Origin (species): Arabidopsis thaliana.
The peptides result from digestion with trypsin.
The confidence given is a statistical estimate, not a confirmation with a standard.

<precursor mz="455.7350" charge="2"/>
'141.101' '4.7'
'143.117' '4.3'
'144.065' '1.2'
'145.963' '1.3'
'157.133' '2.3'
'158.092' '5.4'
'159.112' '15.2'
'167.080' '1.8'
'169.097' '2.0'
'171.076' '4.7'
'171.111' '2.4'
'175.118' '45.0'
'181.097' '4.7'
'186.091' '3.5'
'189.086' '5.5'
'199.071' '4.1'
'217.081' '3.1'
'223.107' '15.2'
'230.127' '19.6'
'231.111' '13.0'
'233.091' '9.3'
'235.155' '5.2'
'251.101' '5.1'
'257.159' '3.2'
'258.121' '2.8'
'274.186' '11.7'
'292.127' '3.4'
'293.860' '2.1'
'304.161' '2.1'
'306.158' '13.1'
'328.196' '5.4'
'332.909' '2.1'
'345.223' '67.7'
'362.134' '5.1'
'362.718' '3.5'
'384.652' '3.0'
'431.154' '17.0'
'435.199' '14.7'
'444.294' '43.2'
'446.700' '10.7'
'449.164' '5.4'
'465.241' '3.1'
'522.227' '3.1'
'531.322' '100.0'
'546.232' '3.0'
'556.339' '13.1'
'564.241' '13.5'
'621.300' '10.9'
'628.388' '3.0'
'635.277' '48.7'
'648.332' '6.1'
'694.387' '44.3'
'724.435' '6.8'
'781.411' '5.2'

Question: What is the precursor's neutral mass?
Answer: Computed: 909.455 Da. Method: (m/z − 1.00728) × 2.

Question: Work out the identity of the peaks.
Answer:
ion	m/z
y1	175.118
y2	274.186
y3	345.223
y4	444.294
y5	531.322
y6	694.387
y7	781.411
b2	217.081
y1-NH3	158.092
y2-NH3	257.159
y3-NH3	328.196
b2-H2O	199.071
b3-H2O	362.134
b4-H2O	449.164
a2	189.086
internal-VA-CO	143.117
internal-VA	171.111
internal-SY-CO	223.107
internal-SY-H2O	233.091
internal-SY	251.101

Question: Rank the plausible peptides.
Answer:
1. ESYSVAVR (confident, 99%)

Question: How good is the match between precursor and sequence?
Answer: Calculated m/z: 455.7351; error: -0.2 ppm.

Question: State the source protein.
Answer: Pre-mRNA-processing-splicing factor 8A (PRP8A, Q9SSD2), residues 871 to 878; number of other genes with the same peptide: 2.